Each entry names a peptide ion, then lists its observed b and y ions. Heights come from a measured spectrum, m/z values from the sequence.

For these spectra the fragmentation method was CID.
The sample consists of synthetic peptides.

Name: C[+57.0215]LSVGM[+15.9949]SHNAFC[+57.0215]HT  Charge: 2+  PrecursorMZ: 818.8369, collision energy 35
<pre>
#1 Mz:257.124; ab:90; ion:y2
#2 Mz:274.122; ab:93; ion:b2
#3 Mz:361.154; ab:120; ion:b3
#4 Mz:417.155; ab:159; ion:y3
#5 Mz:444.689; ab:25; ion:b8^2
#6 Mz:460.222; ab:75; ion:b4
#7 Mz:487.201; ab:41; ion:y8^2
#8 Mz:517.244; ab:43; ion:b5
#9 Mz:537.229; ab:24; ion:b10^2
#10 Mz:560.719; ab:30; ion:y9^2
#11 Mz:564.224; ab:224; ion:y4
#12 Mz:589.229; ab:122; ion:y10^2
#13 Mz:635.261; ab:263; ion:y5
#14 Mz:638.763; ab:149; ion:y11^2
#15 Mz:664.279; ab:87; ion:b6
#16 Mz:682.280; ab:816; ion:y12^2
#17 Mz:690.778; ab:59; ion:b12^2
#18 Mz:738.822; ab:112; ion:y13^2
#19 Mz:749.304; ab:272; ion:y6
#20 Mz:751.311; ab:213; ion:b7
#21 Mz:759.308; ab:1000; ion:b13^2
#22 Mz:886.362; ab:163; ion:y7
#23 Mz:888.370; ab:183; ion:b8
#24 Mz:973.394; ab:326; ion:y8
#25 Mz:1002.413; ab:163; ion:b9
#26 Mz:1073.450; ab:214; ion:b10
#27 Mz:1120.430; ab:126; ion:y9
#28 Mz:1177.451; ab:665; ion:y10
#29 Mz:1220.519; ab:277; ion:b11
#30 Mz:1276.520; ab:132; ion:y11
#31 Mz:1363.552; ab:236; ion:y12
#32 Mz:1380.549; ab:258; ion:b12
#33 Mz:1476.636; ab:3; ion:y13
#34 Mz:1517.608; ab:3; ion:b13
</pre>

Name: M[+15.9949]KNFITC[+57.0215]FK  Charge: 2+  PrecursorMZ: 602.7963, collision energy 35
<pre>
#1 Mz:269.128; ab:2; ion:b4^2
#2 Mz:276.138; ab:242; ion:b2
#3 Mz:278.133; ab:4; ion:y4^2
#4 Mz:294.181; ab:81; ion:y2
#5 Mz:325.670; ab:4; ion:b5^2
#6 Mz:376.194; ab:5; ion:b6^2
#7 Mz:390.181; ab:117; ion:b3
#8 Mz:408.210; ab:6; ion:y6^2
#9 Mz:454.212; ab:176; ion:y3
#10 Mz:456.209; ab:35; ion:b7^2
#11 Mz:465.231; ab:2; ion:y7^2
#12 Mz:529.279; ab:99; ion:y8^2
#13 Mz:529.744; ab:99; ion:b8^2
#14 Mz:537.249; ab:116; ion:b4
#15 Mz:555.260; ab:594; ion:y4
#16 Mz:650.333; ab:206; ion:b5
#17 Mz:668.344; ab:324; ion:y5
#18 Mz:751.381; ab:74; ion:b6
#19 Mz:815.412; ab:536; ion:y6
#20 Mz:911.411; ab:101; ion:b7
#21 Mz:929.455; ab:1000; ion:y7
#22 Mz:1057.550; ab:39; ion:y8
#23 Mz:1058.480; ab:120; ion:b8
</pre>

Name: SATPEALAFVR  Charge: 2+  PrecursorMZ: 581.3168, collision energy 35
<pre>
#1 Mz:159.076; ab:1; ion:b2
#2 Mz:274.187; ab:1; ion:y2
#3 Mz:338.711; ab:1; ion:y6^2
#4 Mz:557.257; ab:47; ion:b6
#5 Mz:605.377; ab:110; ion:y5
#6 Mz:670.341; ab:78; ion:b7
#7 Mz:676.414; ab:122; ion:y6
#8 Mz:741.378; ab:84; ion:b8
#9 Mz:805.457; ab:150; ion:y7
#10 Mz:888.446; ab:40; ion:b9
#11 Mz:902.509; ab:1000; ion:y8
#12 Mz:987.515; ab:41; ion:b10
#13 Mz:1003.557; ab:70; ion:y9
#14 Mz:1074.594; ab:1; ion:y10
</pre>

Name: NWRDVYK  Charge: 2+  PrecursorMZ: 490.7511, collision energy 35
<pre>
#1 Mz:147.113; ab:167; ion:y1
#2 Mz:286.632; ab:28; ion:b4^2
#3 Mz:301.130; ab:74; ion:b2
#4 Mz:310.176; ab:288; ion:y2
#5 Mz:336.167; ab:41; ion:b5^2
#6 Mz:409.245; ab:758; ion:y3
#7 Mz:417.698; ab:232; ion:b6^2
#8 Mz:433.730; ab:315; ion:y6^2
#9 Mz:457.231; ab:282; ion:b3
#10 Mz:524.271; ab:122; ion:y4
#11 Mz:572.258; ab:963; ion:b4
#12 Mz:671.326; ab:636; ion:b5
#13 Mz:680.373; ab:166; ion:y5
#14 Mz:834.389; ab:1000; ion:b6
#15 Mz:866.452; ab:23; ion:y6
</pre>

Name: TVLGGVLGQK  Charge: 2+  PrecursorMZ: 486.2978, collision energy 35
<pre>
#1 Mz:147.113; ab:7; ion:y1
#2 Mz:201.123; ab:347; ion:b2
#3 Mz:275.171; ab:5; ion:y2
#4 Mz:301.187; ab:1; ion:y6^2
#5 Mz:314.207; ab:103; ion:b3
#6 Mz:329.698; ab:1; ion:y7^2
#7 Mz:332.193; ab:66; ion:y3
#8 Mz:371.229; ab:30; ion:b4
#9 Mz:386.240; ab:341; ion:y8^2
#10 Mz:428.250; ab:12; ion:b5
#11 Mz:435.774; ab:11; ion:y9^2
#12 Mz:445.277; ab:46; ion:y4
#13 Mz:527.319; ab:22; ion:b6
#14 Mz:544.345; ab:18; ion:y5
#15 Mz:601.367; ab:91; ion:y6
#16 Mz:640.403; ab:37; ion:b7
#17 Mz:658.388; ab:345; ion:y7
#18 Mz:697.424; ab:5; ion:b8
#19 Mz:771.472; ab:1000; ion:y8
#20 Mz:825.483; ab:22; ion:b9
#21 Mz:870.541; ab:2; ion:y9
</pre>

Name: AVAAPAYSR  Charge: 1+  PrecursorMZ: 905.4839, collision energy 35
<pre>
#1 Mz:262.151; ab:25; ion:y2
#2 Mz:313.187; ab:86; ion:b4
#3 Mz:410.240; ab:75; ion:b5
#4 Mz:425.214; ab:134; ion:y3
#5 Mz:481.277; ab:223; ion:b6
#6 Mz:496.251; ab:55; ion:y4
#7 Mz:593.304; ab:1000; ion:y5
#8 Mz:644.340; ab:284; ion:b7
#9 Mz:664.341; ab:500; ion:y6
#10 Mz:731.372; ab:153; ion:b8
#11 Mz:735.378; ab:224; ion:y7
#12 Mz:834.447; ab:51; ion:y8
</pre>

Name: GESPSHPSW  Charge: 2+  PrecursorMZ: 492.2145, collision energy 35
<pre>
#1 Mz:187.071; ab:182; ion:b2
#2 Mz:205.097; ab:56; ion:y1
#3 Mz:274.103; ab:169; ion:b3
#4 Mz:292.129; ab:12; ion:y2
#5 Mz:307.140; ab:1; ion:y5^2
#6 Mz:346.654; ab:5; ion:b7^2
#7 Mz:355.666; ab:44; ion:y6^2
#8 Mz:371.156; ab:6; ion:b4
#9 Mz:389.182; ab:141; ion:y3
#10 Mz:390.170; ab:1000; ion:b8^2
#11 Mz:399.182; ab:577; ion:y7^2
#12 Mz:458.188; ab:10; ion:b5
#13 Mz:463.704; ab:5; ion:y8^2
#14 Mz:526.241; ab:15; ion:y4
#15 Mz:595.247; ab:104; ion:b6
#16 Mz:613.273; ab:28; ion:y5
#17 Mz:692.300; ab:13; ion:b7
#18 Mz:710.326; ab:382; ion:y6
#19 Mz:779.332; ab:93; ion:b8
#20 Mz:797.358; ab:426; ion:y7
</pre>

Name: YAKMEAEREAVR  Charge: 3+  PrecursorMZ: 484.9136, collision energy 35
<pre>
#1 Mz:173.116; ab:4; ion:y3^2
#2 Mz:175.119; ab:49; ion:y1
#3 Mz:182.105; ab:3; ion:b3^2
#4 Mz:235.108; ab:68; ion:b2
#5 Mz:274.187; ab:12; ion:y2
#6 Mz:312.147; ab:6; ion:b5^2
#7 Mz:315.688; ab:60; ion:y5^2
#8 Mz:345.224; ab:30; ion:y3
#9 Mz:363.203; ab:34; ion:b3
#10 Mz:380.209; ab:35; ion:y6^2
#11 Mz:412.186; ab:35; ion:b7^2
#12 Mz:415.728; ab:214; ion:y7^2
#13 Mz:474.267; ab:52; ion:y4
#14 Mz:480.249; ab:22; ion:y8^2
#15 Mz:494.243; ab:27; ion:b4
#16 Mz:545.769; ab:880; ion:y9^2
#17 Mz:554.758; ab:12; ion:b9^2
#18 Mz:590.277; ab:392; ion:b10^2
#19 Mz:609.817; ab:1000; ion:y10^2
#20 Mz:623.286; ab:37; ion:b5
#21 Mz:630.368; ab:20; ion:y5
#22 Mz:639.811; ab:49; ion:b11^2
#23 Mz:645.335; ab:426; ion:y11^2
#24 Mz:694.323; ab:14; ion:b6
#25 Mz:759.411; ab:9; ion:y6
#26 Mz:823.365; ab:14; ion:b7
#27 Mz:830.448; ab:5; ion:y7
#28 Mz:959.490; ab:2; ion:y8
#29 Mz:1108.509; ab:1; ion:b9
#30 Mz:1179.546; ab:1; ion:b10
#31 Mz:1278.615; ab:1; ion:b11
</pre>

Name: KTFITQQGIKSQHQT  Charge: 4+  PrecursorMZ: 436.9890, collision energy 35
<pre>
#1 Mz:189.113; ab:1; ion:b3^2
#2 Mz:193.095; ab:1; ion:y3^2
#3 Mz:230.150; ab:40; ion:b2
#4 Mz:243.461; ab:2; ion:y6^3
#5 Mz:245.655; ab:4; ion:b4^2
#6 Mz:248.124; ab:5; ion:y2
#7 Mz:257.124; ab:10; ion:y4^2
#8 Mz:281.156; ab:3; ion:y7^3
#9 Mz:300.163; ab:7; ion:y8^3
#10 Mz:300.640; ab:7; ion:y5^2
#11 Mz:342.849; ab:66; ion:y9^3
#12 Mz:360.208; ab:74; ion:b6^2
#13 Mz:364.688; ab:23; ion:y6^2
#14 Mz:377.218; ab:38; ion:b3
#15 Mz:385.535; ab:140; ion:y10^3
#16 Mz:411.571; ab:14; ion:b11^3
#17 Mz:421.230; ab:31; ion:y7^2
#18 Mz:424.237; ab:401; ion:b7^2
#19 Mz:449.741; ab:734; ion:y8^2
#20 Mz:452.748; ab:15; ion:b8^2
#21 Mz:454.258; ab:15; ion:b12^3
#22 Mz:456.913; ab:29; ion:y12^3
#23 Mz:490.302; ab:228; ion:b4
#24 Mz:505.935; ab:115; ion:y13^3
#25 Mz:509.290; ab:8; ion:b9^2
#26 Mz:513.242; ab:12; ion:y4
#27 Mz:513.770; ab:1000; ion:y9^2
#28 Mz:539.618; ab:21; ion:y14^3
#29 Mz:542.630; ab:28; ion:b14^3
#30 Mz:573.338; ab:83; ion:b10^2
#31 Mz:577.799; ab:106; ion:y10^2
#32 Mz:591.350; ab:95; ion:b5
#33 Mz:600.274; ab:7; ion:y5
#34 Mz:616.854; ab:5; ion:b11^2
#35 Mz:628.323; ab:59; ion:y11^2
#36 Mz:680.883; ab:1; ion:b12^2
#37 Mz:684.865; ab:5; ion:y12^2
#38 Mz:719.409; ab:37; ion:b6
#39 Mz:728.369; ab:3; ion:y6
#40 Mz:749.412; ab:2; ion:b13^2
#41 Mz:758.399; ab:1; ion:y13^2
#42 Mz:813.442; ab:1; ion:b14^2
#43 Mz:841.453; ab:1; ion:y7
#44 Mz:847.467; ab:1; ion:b7
#45 Mz:898.474; ab:1; ion:y8
#46 Mz:904.489; ab:1; ion:b8
#47 Mz:1017.573; ab:1; ion:b9
</pre>